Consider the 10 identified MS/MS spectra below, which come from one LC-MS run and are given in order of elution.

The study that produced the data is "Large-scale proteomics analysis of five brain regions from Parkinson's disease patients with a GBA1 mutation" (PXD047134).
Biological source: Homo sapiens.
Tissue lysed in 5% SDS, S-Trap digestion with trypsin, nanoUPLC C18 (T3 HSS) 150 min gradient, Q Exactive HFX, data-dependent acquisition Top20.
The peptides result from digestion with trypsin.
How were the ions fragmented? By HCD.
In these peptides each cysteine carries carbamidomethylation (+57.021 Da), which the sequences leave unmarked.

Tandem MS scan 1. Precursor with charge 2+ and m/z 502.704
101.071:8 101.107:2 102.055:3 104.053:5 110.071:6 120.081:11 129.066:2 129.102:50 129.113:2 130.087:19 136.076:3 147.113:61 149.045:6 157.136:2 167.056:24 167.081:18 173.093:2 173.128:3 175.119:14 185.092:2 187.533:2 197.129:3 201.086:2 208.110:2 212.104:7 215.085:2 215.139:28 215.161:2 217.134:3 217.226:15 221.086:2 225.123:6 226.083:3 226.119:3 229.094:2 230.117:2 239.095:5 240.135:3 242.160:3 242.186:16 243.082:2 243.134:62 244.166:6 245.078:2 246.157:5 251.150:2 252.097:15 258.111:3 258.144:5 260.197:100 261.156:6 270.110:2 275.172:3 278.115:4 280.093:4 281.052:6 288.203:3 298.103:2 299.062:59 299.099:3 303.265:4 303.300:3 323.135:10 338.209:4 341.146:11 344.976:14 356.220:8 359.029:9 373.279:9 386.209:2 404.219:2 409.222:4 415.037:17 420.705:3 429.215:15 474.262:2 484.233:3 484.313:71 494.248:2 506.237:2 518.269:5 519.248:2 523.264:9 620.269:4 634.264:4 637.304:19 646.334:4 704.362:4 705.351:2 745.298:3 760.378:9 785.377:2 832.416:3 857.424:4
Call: (pyro)-QMQDDEQK
Confidence: 90%
PTMs: cyclisation to pyroglutamate on the N-terminus
Theoretical neutral mass: 1003.3917 Da
Matched intensity: 19%
Order taken from the database: Q1-M2
Peaks accounted for: {"147.113": "y1+", "129.102": "y1-H2O+", "130.087": "y1-NH3+", "101.071": "imm. Q", "104.053": "imm. M", "258.144": "y2-NH3+", "634.264": "y5+", "102.055": "imm. E", "275.172": "y2+", "745.298": "y6-NH3+", "519.248": "y4+", "243.082": "b2+", "101.107": "imm. K", "386.209": "y3-H2O+", "215.085": "a2+", "404.219": "y3+"}

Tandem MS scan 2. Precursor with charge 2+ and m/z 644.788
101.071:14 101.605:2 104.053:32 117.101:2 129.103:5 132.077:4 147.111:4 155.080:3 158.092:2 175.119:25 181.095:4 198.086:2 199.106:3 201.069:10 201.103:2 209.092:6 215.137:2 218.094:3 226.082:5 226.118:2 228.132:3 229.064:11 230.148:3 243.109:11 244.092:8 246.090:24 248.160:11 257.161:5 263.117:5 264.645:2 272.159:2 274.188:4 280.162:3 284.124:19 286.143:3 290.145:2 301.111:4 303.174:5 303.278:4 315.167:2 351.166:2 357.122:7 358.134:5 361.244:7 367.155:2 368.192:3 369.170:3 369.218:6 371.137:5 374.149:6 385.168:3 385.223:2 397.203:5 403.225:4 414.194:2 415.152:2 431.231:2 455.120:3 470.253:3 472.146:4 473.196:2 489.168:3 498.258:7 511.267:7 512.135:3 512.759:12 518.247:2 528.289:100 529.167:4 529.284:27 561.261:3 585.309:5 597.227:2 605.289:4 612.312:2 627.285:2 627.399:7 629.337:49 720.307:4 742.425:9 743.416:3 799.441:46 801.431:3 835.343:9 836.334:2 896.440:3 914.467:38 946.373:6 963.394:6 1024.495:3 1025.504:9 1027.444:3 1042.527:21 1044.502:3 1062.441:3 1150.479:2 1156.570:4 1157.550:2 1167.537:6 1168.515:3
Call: EPVQDDSDLDR
Confidence: 90%
PTMs: none
Theoretical neutral mass: 1287.5579 Da
Matched intensity: 12%
Order taken from the database: E1-V3
Peaks accounted for: {"175.119": "y1+", "101.071": "imm. Q", "835.343": "y7+", "946.373": "y8-NH3+", "963.394": "y8+", "209.092": "b2-H2O+", "605.289": "y5+", "720.307": "y6+", "403.225": "y3+", "199.106": "a2+", "473.196": "y8-H2O++", "518.247": "y4+", "290.145": "y2+", "158.092": "y1-NH3+", "385.223": "y3-H2O+"}
Probable second peptide in the scan: MNQDGLTPQQR (2+, m/z 644.31): b2+ 246.090, y2+ 303.174, b3+ 374.149, y3+ 431.231, y4+ 528.289, y5+ 629.337, y7+ 799.441, y8+ 914.467, y9+ 1042.527, y10+ 1156.570

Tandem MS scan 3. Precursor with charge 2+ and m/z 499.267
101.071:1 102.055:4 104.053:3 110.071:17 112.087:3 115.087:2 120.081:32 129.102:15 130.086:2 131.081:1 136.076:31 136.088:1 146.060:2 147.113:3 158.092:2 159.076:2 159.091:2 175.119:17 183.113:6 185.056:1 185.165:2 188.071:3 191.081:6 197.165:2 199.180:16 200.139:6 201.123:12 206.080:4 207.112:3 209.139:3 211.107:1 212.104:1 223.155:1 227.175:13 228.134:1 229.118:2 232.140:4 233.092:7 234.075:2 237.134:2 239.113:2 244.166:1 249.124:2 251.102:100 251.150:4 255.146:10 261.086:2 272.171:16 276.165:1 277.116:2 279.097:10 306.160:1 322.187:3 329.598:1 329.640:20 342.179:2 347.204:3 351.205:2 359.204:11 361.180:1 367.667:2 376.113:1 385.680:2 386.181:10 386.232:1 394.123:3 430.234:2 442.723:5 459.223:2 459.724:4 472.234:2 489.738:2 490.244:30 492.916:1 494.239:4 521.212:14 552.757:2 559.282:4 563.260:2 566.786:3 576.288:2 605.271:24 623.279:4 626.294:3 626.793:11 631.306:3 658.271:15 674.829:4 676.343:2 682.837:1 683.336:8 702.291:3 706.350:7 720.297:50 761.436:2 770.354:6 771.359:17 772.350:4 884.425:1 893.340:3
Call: LLLHCEGR
Confidence: 99%
PTMs: only the fixed ones
Theoretical neutral mass: 996.5175 Da
Matched intensity: 23%
Order taken from the database: none
Peaks accounted for: {"329.640": "y5++", "771.359": "y6+", "110.071": "imm. H", "175.119": "y1+", "199.180": "a2+", "658.271": "y5+", "521.212": "y4+", "227.175": "b2+", "386.181": "y6++", "442.723": "y7++", "232.140": "y2+", "102.055": "imm. E", "112.087": "imm. R-NH3", "158.092": "y1-NH3+", "361.180": "y3+"}
Probable second peptide in the scan: DYDDMSPR (2+, m/z 499.70): y2+ 272.171, b2+ 279.097, y3+ 359.204, b3+ 394.123, y4+ 490.244, y5+ 605.271, y6+ 720.297

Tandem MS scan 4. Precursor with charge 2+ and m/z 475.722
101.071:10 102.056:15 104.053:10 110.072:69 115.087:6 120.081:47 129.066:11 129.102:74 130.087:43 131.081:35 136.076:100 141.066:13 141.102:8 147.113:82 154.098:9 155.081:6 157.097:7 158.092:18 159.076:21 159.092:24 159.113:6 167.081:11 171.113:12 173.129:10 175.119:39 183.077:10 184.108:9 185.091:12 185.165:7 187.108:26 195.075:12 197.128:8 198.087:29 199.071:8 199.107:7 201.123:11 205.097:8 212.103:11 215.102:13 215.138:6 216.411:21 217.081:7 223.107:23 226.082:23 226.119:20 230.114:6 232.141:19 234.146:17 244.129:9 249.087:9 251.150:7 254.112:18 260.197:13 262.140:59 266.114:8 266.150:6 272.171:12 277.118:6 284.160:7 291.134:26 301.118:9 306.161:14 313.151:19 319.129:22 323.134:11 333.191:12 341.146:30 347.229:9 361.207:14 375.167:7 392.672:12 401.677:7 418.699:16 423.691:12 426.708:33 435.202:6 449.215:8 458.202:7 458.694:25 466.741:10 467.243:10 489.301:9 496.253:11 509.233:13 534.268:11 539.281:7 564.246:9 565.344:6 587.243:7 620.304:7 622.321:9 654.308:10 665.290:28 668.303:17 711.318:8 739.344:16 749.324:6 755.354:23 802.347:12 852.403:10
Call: NPAGDYWK
Confidence: 99%
PTMs: none
Theoretical neutral mass: 949.4294 Da
Matched intensity: 29%
Order taken from the database: G4-D5
Peaks accounted for: {"136.076": "imm. Y", "147.113": "y1+", "129.102": "y1-H2O+", "130.087": "y1-NH3+", "341.146": "int PAGD", "159.092": "imm. W", "226.119": "int PAG", "668.303": "y5+", "739.344": "y6+", "418.699": "y7++", "195.075": "b2-NH3+", "333.191": "y2+", "212.103": "b2+", "496.253": "y3+", "323.134": "b4-NH3+", "184.108": "a2+", "266.114": "b3-NH3+"}

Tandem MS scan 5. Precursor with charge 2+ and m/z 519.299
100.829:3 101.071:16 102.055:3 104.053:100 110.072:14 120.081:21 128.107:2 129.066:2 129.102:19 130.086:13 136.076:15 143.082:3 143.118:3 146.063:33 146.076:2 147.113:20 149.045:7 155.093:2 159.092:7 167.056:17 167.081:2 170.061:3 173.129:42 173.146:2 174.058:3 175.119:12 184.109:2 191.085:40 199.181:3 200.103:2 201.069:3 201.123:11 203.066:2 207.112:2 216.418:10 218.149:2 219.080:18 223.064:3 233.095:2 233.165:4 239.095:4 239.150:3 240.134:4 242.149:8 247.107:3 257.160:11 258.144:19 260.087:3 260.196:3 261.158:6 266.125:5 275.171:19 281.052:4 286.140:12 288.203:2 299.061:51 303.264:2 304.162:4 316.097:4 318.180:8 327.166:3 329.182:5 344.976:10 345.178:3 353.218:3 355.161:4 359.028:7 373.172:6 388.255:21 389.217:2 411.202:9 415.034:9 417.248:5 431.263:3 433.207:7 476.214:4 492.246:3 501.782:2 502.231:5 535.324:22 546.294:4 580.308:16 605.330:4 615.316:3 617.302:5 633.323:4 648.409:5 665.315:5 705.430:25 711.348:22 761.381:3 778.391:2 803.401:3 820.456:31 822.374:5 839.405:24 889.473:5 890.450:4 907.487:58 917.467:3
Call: HQVWNLLK
Confidence: 90%
PTMs: none
Theoretical neutral mass: 1036.5818 Da
Matched intensity: 11%
Order taken from the database: H1-Q2, V3-N5
Peaks accounted for: {"147.113": "y1+", "129.102": "y1-H2O+", "101.071": "imm. Q", "110.072": "imm. H", "130.086": "y1-NH3+", "159.092": "imm. W", "665.315": "b5+", "266.125": "b2+", "761.381": "b6-NH3+", "260.196": "y2+", "778.391": "b6+"}
Probable second peptide in the scan: MSDGLFLQK (2+, m/z 519.77): b2+ 219.080, y2+ 275.171, y3+ 388.255, y4+ 535.324, y5+ 648.409, y6+ 705.430, y7+ 820.456, y8+ 907.487

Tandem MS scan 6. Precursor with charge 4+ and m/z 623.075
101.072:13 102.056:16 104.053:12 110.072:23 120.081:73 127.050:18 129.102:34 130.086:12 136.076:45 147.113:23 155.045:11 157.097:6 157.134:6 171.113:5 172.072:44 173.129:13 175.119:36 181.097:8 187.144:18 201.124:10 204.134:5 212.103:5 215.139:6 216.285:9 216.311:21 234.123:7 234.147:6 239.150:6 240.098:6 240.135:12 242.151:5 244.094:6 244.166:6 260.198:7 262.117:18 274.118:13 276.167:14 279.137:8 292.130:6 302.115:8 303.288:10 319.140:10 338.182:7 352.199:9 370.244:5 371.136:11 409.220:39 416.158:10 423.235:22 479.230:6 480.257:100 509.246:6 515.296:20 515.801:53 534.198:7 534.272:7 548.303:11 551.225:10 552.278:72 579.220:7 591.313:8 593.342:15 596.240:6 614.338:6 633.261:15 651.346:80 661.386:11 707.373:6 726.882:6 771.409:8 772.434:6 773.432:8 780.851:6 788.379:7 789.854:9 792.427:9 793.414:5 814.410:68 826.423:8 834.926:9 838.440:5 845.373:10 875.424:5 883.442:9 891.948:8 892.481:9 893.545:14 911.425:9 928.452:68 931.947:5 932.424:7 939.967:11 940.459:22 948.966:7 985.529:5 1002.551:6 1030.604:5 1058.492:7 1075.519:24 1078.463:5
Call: QKLQDETNLRLEAENNLAAYR
Confidence: 90%
PTMs: none
Theoretical neutral mass: 2488.2670 Da
Matched intensity: 29%
Order taken from the database: Q1-L3, Q4-N8, L9-E14
Peaks accounted for: {"480.257": "y4+", "120.081": "b2-H2O++", "136.076": "imm. Y", "409.220": "y3+", "175.119": "y1+", "940.459": "b16-NH3++", "102.056": "imm. E", "593.342": "y5+", "101.072": "a1+", "240.135": "b2-NH3+", "939.967": "b16-H2O++", "883.442": "b15-NH3++", "834.926": "b14++", "826.423": "b14-NH3++", "891.948": "b15++", "338.182": "y2+", "948.966": "b16++", "479.230": "b8++", "239.150": "b2-H2O+", "707.373": "y6+", "370.244": "b3+"}
Probable second peptide in the scan: GNFNYVEFTR (2+, m/z 623.80): b2+ 172.072, y2+ 276.167, b3+ 319.140, y3+ 423.235, y4+ 552.278, y5+ 651.346, y6+ 814.410, y7+ 928.452, y8+ 1075.519

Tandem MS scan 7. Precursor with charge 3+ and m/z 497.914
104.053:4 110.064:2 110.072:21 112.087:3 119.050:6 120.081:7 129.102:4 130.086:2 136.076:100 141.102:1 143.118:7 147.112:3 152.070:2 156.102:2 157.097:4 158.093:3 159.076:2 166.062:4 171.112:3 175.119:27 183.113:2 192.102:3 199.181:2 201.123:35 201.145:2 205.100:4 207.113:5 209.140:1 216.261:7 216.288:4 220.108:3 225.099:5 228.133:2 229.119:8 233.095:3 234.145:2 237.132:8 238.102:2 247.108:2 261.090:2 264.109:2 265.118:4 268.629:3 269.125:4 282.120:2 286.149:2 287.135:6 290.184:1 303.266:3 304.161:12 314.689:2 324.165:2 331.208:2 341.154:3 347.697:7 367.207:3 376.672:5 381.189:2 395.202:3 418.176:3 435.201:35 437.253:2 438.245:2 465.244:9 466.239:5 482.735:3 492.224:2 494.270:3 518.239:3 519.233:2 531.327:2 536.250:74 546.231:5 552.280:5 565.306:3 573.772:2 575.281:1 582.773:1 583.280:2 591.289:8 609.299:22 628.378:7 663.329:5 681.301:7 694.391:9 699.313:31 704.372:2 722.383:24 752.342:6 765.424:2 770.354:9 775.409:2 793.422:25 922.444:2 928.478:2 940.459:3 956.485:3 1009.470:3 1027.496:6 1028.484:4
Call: DIVHSGLAYTMER
Confidence: 99%
PTMs: none
Theoretical neutral mass: 1490.7188 Da
Matched intensity: 79%
Order taken from the database: D1-I2
Peaks accounted for: {"136.076": "imm. Y", "536.250": "y4+", "201.123": "a2+", "435.201": "y3+", "699.313": "y5+", "175.119": "y1+", "793.422": "b8+", "722.383": "b7+", "609.299": "b6+", "110.072": "imm. H", "304.161": "y2+", "465.244": "b4+", "694.391": "a7+", "770.354": "y6+", "229.119": "b2+", "591.289": "b6-H2O+", "143.118": "int GL-CO", "681.301": "y5-H2O+", "1027.496": "y9+", "752.342": "y6-H2O+", "287.135": "y2-NH3+", "552.280": "b5+", "225.099": "int HS", "376.672": "y6-H2O++", "265.118": "int YT", "104.053": "imm. M", "205.100": "int TM-CO", "233.095": "int TM", "518.239": "y4-H2O+", "268.629": "y4++", "1009.470": "y9-H2O+", "395.202": "int HSGL", "341.154": "y5-H2O++", "418.176": "y3-NH3+", "171.112": "int GL", "158.093": "y1-NH3+", "956.485": "b9+", "940.459": "y8+", "112.087": "imm. R-NH3", "775.409": "b8-H2O+", "573.772": "y10-H2O++", "922.444": "y8-H2O+", "261.090": "int ME", "437.253": "a4+", "282.120": "int HSG", "765.424": "a8+", "247.108": "int YT-H2O", "583.280": "y10++ iso1", "704.372": "b7-H2O+", "264.109": "int HSG-H2O", "381.189": "int VHSG", "324.165": "int VHS", "286.149": "y2-H2O+", "582.773": "y10++"}

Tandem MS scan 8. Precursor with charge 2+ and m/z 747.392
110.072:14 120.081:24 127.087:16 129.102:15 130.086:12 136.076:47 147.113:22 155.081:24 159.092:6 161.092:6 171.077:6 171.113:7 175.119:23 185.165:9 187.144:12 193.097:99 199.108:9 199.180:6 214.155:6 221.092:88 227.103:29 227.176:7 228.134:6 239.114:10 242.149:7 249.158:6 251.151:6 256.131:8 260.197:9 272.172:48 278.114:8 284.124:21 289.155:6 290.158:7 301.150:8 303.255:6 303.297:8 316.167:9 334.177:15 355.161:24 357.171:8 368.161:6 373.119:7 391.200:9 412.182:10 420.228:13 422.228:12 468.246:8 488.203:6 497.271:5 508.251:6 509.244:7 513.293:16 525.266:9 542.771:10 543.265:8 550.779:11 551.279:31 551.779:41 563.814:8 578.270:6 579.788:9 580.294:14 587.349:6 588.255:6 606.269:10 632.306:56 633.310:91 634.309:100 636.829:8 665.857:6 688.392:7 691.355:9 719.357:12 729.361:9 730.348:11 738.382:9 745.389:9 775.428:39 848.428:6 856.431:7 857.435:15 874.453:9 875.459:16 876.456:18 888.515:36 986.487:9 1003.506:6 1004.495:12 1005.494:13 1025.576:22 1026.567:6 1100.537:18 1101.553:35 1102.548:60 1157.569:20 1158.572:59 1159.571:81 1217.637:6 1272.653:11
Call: YGFTHLSTGELLR
Confidence: 99%
PTMs: none
Theoretical neutral mass: 1492.7674 Da
Matched intensity: 27%
Order taken from the database: G9-L12
Peaks accounted for: {"193.097": "a2+", "221.092": "b2+", "136.076": "imm. Y", "775.428": "y7+", "888.515": "y8+", "120.081": "imm. F", "175.119": "y1+", "1025.576": "y9+", "513.293": "y9++", "110.072": "imm. H", "719.357": "b6+", "606.269": "b5+", "691.355": "a6+", "738.382": "prec-H2O++", "563.814": "y10++", "688.392": "y6+", "587.349": "y5+", "665.857": "y12++", "368.161": "b3+", "588.255": "b5-H2O+", "578.270": "a5+"}

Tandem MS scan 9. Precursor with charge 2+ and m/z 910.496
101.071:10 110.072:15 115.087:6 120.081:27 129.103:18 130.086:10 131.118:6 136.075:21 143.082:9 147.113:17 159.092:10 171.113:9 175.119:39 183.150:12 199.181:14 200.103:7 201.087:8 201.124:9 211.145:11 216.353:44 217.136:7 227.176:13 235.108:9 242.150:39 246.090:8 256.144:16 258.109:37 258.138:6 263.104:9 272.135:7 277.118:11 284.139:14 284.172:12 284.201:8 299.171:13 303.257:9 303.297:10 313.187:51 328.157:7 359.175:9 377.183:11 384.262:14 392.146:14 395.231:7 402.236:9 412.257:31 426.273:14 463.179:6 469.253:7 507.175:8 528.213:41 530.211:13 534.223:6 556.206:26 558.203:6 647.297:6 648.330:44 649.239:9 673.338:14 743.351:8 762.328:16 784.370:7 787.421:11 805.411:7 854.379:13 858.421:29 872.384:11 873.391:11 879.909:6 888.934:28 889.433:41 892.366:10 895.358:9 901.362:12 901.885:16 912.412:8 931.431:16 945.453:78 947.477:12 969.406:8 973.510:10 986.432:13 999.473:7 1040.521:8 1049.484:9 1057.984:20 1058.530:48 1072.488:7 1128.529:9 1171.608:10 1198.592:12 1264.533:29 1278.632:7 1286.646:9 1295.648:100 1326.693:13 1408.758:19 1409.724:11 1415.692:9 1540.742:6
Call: LQAVLPPAVWNAEQQR
Confidence: 90%
PTMs: none
Theoretical neutral mass: 1818.9741 Da
Matched intensity: 25%
Order taken from the database: L1-Q2, P7-V9, W10-Q15
Peaks accounted for: {"1295.648": "y11+", "313.187": "b3+", "648.330": "y11++", "175.119": "y1+", "242.150": "b2+", "412.257": "b4+", "931.431": "y7+", "384.262": "a4+", "299.171": "int QAV", "1198.592": "y10+", "101.071": "imm. Q", "159.092": "imm. W", "395.231": "b4-NH3+", "1278.632": "y11-NH3+"}
Probable second peptide in the scan: AADFEDLLSGQGFNAHK (2+, m/z 910.44): b2+ 143.082, y1+ 147.113, b3+ 258.109, y2+ 284.172, y4+ 469.253, b5+ 534.223, y6+ 673.338, b7+ 762.328, y8+ 858.421, y9+ 945.453, y12+ 1286.646, y13+ 1415.692

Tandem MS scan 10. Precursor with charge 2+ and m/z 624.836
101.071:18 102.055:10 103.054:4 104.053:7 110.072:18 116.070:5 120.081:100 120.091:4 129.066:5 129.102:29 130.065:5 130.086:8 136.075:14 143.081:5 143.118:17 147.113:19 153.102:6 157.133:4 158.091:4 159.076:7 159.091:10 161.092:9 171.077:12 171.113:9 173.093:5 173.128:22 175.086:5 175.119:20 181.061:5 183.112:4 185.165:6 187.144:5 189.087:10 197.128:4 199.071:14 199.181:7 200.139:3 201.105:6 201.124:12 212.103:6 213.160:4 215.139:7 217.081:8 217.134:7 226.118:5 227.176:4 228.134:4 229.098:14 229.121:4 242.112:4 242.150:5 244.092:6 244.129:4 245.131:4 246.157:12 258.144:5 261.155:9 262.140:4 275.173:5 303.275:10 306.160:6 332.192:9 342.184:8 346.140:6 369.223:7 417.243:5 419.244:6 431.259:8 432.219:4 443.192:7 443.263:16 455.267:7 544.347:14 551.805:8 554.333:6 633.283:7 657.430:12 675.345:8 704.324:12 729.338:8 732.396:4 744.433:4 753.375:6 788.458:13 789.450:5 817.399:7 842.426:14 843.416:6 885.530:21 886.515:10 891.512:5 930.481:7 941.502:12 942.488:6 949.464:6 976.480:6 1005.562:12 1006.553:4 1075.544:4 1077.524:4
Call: ESFPMILVANK
Confidence: 99%
PTMs: none
Theoretical neutral mass: 1247.6584 Da
Matched intensity: 39%
Order taken from the database: E1-S2
Peaks accounted for: {"120.081": "imm. F", "129.102": "y1-H2O+", "885.530": "y8+", "147.113": "y1+", "443.263": "y8++", "199.071": "b2-H2O+", "544.347": "y5+", "788.458": "y7+", "657.430": "y6+", "189.087": "a2+", "102.055": "a1+", "261.155": "y2+", "332.192": "y3+", "130.086": "y1-NH3+", "342.184": "int PMI", "431.259": "y4+", "217.081": "b2+", "551.805": "y10-NH3++", "104.053": "imm. M", "443.192": "b4-H2O+", "455.267": "int PMIL", "554.333": "int PMILV", "346.140": "b3-H2O+", "244.129": "y2-NH3+"}